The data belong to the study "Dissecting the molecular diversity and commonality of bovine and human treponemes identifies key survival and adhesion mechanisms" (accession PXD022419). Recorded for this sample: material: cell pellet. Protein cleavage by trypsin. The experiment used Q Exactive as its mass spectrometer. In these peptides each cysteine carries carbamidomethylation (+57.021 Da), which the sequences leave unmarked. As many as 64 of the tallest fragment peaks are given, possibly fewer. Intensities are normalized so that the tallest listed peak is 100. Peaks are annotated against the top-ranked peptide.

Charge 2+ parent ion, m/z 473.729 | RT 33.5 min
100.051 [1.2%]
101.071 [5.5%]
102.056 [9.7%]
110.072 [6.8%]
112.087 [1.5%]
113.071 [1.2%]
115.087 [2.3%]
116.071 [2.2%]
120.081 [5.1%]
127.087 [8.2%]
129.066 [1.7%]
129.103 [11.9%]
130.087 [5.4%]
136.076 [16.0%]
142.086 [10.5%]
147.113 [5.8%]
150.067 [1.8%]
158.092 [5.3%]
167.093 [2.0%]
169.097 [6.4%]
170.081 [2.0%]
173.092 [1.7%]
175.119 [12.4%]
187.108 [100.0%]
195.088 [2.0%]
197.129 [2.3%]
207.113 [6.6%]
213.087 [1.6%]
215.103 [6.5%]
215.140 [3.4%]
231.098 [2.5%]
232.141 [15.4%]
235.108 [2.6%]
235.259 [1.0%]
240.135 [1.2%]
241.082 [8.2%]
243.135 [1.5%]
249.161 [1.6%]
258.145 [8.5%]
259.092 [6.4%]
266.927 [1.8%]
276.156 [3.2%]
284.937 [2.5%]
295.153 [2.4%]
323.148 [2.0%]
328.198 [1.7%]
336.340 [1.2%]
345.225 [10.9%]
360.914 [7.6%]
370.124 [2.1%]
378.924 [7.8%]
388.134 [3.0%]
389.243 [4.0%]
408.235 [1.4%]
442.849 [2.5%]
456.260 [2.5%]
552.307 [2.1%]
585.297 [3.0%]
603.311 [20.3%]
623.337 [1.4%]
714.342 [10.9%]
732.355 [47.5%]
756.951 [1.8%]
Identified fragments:
  102.056 E immonium
  112.087 R-17 immonium
  158.092 y1-17
  175.119 y1
  187.108 a2
  215.103 b2
  215.140 internal EI-28
  231.098 internal EE-28
  232.141 y2
  241.082 internal EE-18
  243.135 internal EI
  259.092 internal EE
  328.198 y3-17
  345.225 y3
  370.124 internal EEE-18
  388.134 internal EEE
  456.260 y4-18
  585.297 y5-18
  603.311 y5
  714.342 y6-18
  732.355 y6
Plausible peptides:
1. DVEEEIGR: 98%
Modified residues: none
Formula: C38H63N11O17
Calculated monoisotopic mass: 945.4403 Da
Cleavages seen: 5 of 7
From protein: Glutaconyl-CoA decarboxylase subunit alpha (HMPREF9195_01433, A0AA87TER5)
Order taken from the database: D1-V2